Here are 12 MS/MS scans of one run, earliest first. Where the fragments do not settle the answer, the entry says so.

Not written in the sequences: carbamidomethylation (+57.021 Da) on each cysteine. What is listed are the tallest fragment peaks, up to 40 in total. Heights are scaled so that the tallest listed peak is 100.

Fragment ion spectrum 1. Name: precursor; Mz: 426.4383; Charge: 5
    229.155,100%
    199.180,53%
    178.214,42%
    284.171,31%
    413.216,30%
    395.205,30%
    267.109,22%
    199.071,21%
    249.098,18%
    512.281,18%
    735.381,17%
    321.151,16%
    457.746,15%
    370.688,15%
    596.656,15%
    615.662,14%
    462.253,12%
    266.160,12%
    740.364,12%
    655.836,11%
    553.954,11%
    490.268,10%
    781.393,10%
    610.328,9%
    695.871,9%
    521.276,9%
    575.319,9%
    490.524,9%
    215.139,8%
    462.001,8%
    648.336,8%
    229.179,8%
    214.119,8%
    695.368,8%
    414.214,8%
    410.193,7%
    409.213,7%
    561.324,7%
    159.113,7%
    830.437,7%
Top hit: LIK(+114.04)VHLDKAQQNNVEHK (medium, 80%) / LIKVHLDK(+114.04)AQQNNVEHK (very low, 10%)
Too few site-determining ions to place the modification firmly.
Protein's organism: Homo sapiens
Peak identities, assuming the first:
a2	199.18
y2	284.17
y3	413.22
y3-H2O	395.21
y4	512.28
y6^2+	370.69
b15^3+	615.66
y2-H2O	266.16
y6	740.36
y11^2+	655.84
y14^3+	553.95
y14^2+	830.44

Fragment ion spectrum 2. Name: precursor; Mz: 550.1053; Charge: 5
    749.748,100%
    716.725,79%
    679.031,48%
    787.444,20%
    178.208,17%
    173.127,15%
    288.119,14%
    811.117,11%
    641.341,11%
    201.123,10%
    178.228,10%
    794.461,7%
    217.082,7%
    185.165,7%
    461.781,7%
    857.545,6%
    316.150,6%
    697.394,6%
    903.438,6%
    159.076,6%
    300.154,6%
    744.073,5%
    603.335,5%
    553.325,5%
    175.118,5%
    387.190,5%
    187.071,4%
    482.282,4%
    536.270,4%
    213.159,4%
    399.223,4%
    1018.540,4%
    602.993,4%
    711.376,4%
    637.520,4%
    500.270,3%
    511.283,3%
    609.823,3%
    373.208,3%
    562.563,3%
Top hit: VTDAIVLLDREQGGK(+114.04)DKLQAHGIR (fairly high, 90%) / VTDAIVLLDREQGGKDK(+114.04)LQAHGIR (very low, 10%)
Too few site-determining ions to place the modification firmly.
Elemental formula: C117H200N38O38 | Precursor mass error: +0.6 ppm | Bond coverage: 13 of 23 | Protein's organism: Homo sapiens
Peak identities, assuming the first:
y19^3+	749.75
y18^3+	716.73
y17^3+	679.03
y20^3+	787.44
a2	173.13
internal TDA	288.12
y21^3+	811.12
y16^3+	641.34
b2	201.12
y7	794.46
internal TD	217.08
internal IV-CO	185.17
y8^2+	461.78
b3	316.15
internal DA-CO	159.08
internal DAI	300.15
y5	553.33
y1	175.12
b4	387.19
internal DA	187.07
y4	482.28
internal IV	213.16
internal DAIV	399.22
y15^3+	602.99
b5	500.27

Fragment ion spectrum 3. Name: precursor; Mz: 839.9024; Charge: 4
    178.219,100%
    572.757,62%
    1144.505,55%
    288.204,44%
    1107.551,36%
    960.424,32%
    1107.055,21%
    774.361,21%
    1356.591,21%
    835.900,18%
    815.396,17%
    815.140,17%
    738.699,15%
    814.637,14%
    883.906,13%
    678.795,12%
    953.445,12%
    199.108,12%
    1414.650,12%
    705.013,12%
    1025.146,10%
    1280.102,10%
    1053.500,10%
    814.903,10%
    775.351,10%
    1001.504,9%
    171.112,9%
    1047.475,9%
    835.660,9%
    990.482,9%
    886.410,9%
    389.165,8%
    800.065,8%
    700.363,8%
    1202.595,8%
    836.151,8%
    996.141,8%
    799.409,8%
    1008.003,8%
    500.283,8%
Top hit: TPSSDVLVFDYTKHPAK(+114.04)PDPSGECNPDLR (medium, 75%) / TPSSDVLVFDYTK(+114.04)HPAKPDPSGECNPDLR (very low, 10%)
Too few site-determining ions to place the modification firmly.
Protein's organism: Homo sapiens
Peak identities, assuming the first:
y10^2+	572.76
y10	1144.51
y2	288.20
b19^2+ iso1	1107.55
y8	960.42
b19^2+	1107.06
y6	774.36
y12	1356.59
b15-NH3^2+	835.90
y28^4+	814.64
y15^2+	883.91
y12^2+	678.80
b2	199.11
y27^3+	1053.50
a2	171.11
precursor-NH3^4+	835.66
y22^3+	886.41
internal SSDV	389.17
b7	700.36
b8	799.41
y4	500.28

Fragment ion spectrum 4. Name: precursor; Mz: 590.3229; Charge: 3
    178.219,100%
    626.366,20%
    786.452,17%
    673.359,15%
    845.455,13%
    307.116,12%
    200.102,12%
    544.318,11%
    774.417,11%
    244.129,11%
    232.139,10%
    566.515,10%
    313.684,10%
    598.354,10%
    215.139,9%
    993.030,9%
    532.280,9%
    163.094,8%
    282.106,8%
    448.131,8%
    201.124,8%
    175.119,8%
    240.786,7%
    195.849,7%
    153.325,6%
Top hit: K(+114.04)ELLQEQLEQLQR (fairly high, 90%)
Elemental formula: C75H129N23O26 | Precursor mass error: -0.6 ppm | Bond coverage: 5 of 12 | Protein's organism: Homo sapiens
Peak identities:
y6	786.45
y5	673.36
y4	544.32
b4	598.35
y1	175.12

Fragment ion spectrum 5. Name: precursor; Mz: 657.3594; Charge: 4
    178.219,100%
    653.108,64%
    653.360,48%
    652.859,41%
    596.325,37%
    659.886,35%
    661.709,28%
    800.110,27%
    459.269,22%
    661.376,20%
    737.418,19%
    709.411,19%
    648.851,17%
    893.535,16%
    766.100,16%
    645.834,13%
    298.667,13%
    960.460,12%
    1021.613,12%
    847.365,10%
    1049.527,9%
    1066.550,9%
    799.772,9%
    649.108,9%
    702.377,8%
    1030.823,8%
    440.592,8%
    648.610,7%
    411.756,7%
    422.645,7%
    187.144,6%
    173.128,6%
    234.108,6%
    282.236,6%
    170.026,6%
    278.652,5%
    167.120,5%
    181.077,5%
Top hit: QTTSNLGHLNK(+114.04)PSIQALIHGLNR (fairly high, 90%)
Elemental formula: C112H188N38O35 | Precursor mass error: -0.5 ppm | Bond coverage: 9 of 22 | Protein's organism: Homo sapiens
Peak identities:
precursor-NH3^4+	653.11
precursor-NH3^4+ iso1	653.36
precursor-H2O^4+	652.86
y5	596.33
y12^2+	659.89
y17^3+ iso1	661.71
y4	459.27
y17^3+	661.38
y6	709.41
y8	893.54
y20^3+	766.10
b11-H2O^2+	645.83
y5^2+	298.67
y21^3+	799.77
y7^2+	411.76

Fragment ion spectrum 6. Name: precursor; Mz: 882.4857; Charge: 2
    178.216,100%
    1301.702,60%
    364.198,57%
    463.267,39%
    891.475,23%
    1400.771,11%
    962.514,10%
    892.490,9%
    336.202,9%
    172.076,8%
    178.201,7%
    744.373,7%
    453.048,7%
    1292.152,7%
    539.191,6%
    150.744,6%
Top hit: (+42.01)-ALHVPK(+114.04)APGFAQMLK (fairly high, 90%)
Elemental formula: C81H130N22O20S | Precursor mass error: +0.9 ppm | Bond coverage: 4 of 14 | Protein's organism: Homo sapiens
Peak identities:
y11	1301.70
b3	364.20
b4	463.27
y8	891.48
y12	1400.77
y9	962.51
a3	336.20
b13-NH3^2+	744.37

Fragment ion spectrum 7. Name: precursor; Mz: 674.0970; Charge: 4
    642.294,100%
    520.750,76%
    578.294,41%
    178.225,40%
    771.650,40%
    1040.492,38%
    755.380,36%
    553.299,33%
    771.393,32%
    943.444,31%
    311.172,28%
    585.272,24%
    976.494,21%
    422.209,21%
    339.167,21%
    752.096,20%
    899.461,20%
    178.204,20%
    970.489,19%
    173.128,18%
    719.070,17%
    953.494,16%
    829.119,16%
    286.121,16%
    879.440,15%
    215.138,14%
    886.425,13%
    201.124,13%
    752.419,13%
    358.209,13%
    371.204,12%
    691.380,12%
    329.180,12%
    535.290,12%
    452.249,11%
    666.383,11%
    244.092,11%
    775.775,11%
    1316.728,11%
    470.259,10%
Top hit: EGGLLTLAGAK(+114.04)AALDGTPGMIGYGM(+15.99)AK (fairly high, 90%)
Elemental formula: C116H193N31O38S2 | Precursor mass error: +0.9 ppm | Bond coverage: 9 of 26 | Protein's organism: Homo sapiens
Peak identities:
y6	642.29
y10^2+	520.75
y6-CH4SO	578.29
y10	1040.49
y7	755.38
b6-H2O	553.30
y9	943.44
y5	585.27
y10-CH4SO	976.49
y4	422.21
b4-H2O	339.17
internal PGM	286.12
y9-CH4SO	879.44
internal LT	215.14
y8	886.43
y2-NH3	201.12
y4-CH4SO	358.21
internal GAK(+114.04)	371.20
y7-CH4SO	691.38
b5-H2O	452.25
b7-H2O	666.38
b3	244.09
b5	470.26

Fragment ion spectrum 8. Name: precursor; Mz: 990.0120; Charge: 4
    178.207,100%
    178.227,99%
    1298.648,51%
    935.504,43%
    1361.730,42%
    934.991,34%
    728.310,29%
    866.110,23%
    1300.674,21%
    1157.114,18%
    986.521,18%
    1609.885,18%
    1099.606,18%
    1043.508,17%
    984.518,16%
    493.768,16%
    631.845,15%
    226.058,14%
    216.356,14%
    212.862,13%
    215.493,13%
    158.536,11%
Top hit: K(+114.04)GSITSVQAIYVPADDLTDPAPATTFAHLDATTVLSR (low, 60%)
Peak identities:
y25^2+	1298.65
b12	1361.73
y18^2+	934.99
y25^3+	866.11
b9	986.52
b10	1099.61
b9^2+	493.77
b11^2+	631.85

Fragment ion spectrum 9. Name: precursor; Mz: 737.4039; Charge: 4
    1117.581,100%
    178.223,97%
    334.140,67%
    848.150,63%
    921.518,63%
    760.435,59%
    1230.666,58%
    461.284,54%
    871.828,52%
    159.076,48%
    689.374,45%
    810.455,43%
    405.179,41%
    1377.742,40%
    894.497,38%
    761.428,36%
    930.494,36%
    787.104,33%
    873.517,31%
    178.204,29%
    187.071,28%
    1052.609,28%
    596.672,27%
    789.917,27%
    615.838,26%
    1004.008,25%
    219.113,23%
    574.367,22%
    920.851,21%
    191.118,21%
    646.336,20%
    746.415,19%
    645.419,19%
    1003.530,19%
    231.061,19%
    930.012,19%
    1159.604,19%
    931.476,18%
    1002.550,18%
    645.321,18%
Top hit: DAFALAKEK(+114.04)APSIIFIDELDAIGTKR (low, 55%) / DAFALAK(+114.04)EKAPSIIFIDELDAIGTKR (low, 45%)
Too few site-determining ions to place the modification firmly.
Protein's organism: Homo sapiens
Peak identities, assuming the first:
y10	1117.58
b3	334.14
y22^3+	848.15
y17-NH3^2+	921.52
y7	760.44
y11	1230.67
y4	461.28
y23^3+	871.83
a2	159.08
y12^2+	689.37
y21^3+	810.46
b4	405.18
y12	1377.74
y16^2+	894.50
y8	873.52
b2	187.07
y16^3+	596.67
y11^2+	615.84
internal AF	219.11
y5	574.37
y24^3+	920.85
internal AF-CO	191.12
y17^2+	930.01
b10	1159.60
y9	1002.55

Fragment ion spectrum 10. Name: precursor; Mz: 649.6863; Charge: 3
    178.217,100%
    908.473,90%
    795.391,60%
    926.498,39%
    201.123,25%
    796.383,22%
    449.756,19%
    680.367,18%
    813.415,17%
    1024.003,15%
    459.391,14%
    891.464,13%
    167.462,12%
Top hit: DLK(+114.04)LDNLLLDTEGFVK (fairly high, 90%)
Elemental formula: C87H143N21O29 | Precursor mass error: +0.5 ppm | Bond coverage: 5 of 15 | Protein's organism: Homo sapiens
Peak identities:
y8	908.47
y7	795.39
b7	926.50
a2	201.12
b6-NH3	796.38
y6	680.37
b6	813.42

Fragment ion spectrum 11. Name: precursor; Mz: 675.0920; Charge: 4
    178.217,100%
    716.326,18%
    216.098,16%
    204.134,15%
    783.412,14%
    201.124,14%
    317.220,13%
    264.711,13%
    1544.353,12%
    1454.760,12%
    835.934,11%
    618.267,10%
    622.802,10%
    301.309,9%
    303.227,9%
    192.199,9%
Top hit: EVMQEVAQLSQFDEELYK(+114.04)VIGK (low, 60%)
Peak identities:
b6	716.33
y2	204.13
y12-NH3^2+	783.41
a2	201.12
y3	317.22
y11	1454.76

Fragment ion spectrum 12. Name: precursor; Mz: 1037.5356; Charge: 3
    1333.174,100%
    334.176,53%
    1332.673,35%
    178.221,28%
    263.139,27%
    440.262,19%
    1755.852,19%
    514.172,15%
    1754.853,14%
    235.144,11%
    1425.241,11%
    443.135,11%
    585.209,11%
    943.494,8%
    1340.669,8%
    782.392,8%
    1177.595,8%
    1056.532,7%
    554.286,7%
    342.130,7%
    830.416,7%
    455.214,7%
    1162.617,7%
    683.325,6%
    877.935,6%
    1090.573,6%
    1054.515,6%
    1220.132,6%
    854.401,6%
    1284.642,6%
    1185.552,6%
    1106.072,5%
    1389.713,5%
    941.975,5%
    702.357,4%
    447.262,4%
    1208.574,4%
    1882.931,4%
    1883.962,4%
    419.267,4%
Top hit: VYALPEDLVEVKPK(+114.04)MVMTVFACLMGR (fairly high, 90%)
Elemental formula: C139H228N34O38S4 | Precursor mass error: +0.4 ppm | Bond coverage: 9 of 25 | Protein's organism: Homo sapiens
Peak identities:
y22^2+ iso1	1333.17
b3	334.18
y22^2+	1332.67
b2	263.14
y14 iso1	1755.85
y14	1754.85
a2	235.14
internal PEDLV	554.29
internal PED	342.13
internal LPED	455.21
internal PEDLVE	683.33
y14^2+	877.94
y9	1054.52
y7	854.40
y11	1284.64
y10	1185.55
y15^2+	941.98
b4	447.26
y15	1882.93
a4	419.27

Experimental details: The sample analysed here came from Homo sapiens. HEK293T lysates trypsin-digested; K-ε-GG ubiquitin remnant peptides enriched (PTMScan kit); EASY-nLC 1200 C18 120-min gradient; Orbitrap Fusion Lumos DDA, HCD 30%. Sample details: strain: HEK293T; material: cells; genotype: mysterin wild type overexpression; extract: K-ε-GG ubiquitin remnant peptide enrichment. The proteins underwent trypsin digestion. Recorded with HCD fragmentation (instrument: Orbitrap Fusion Lumos).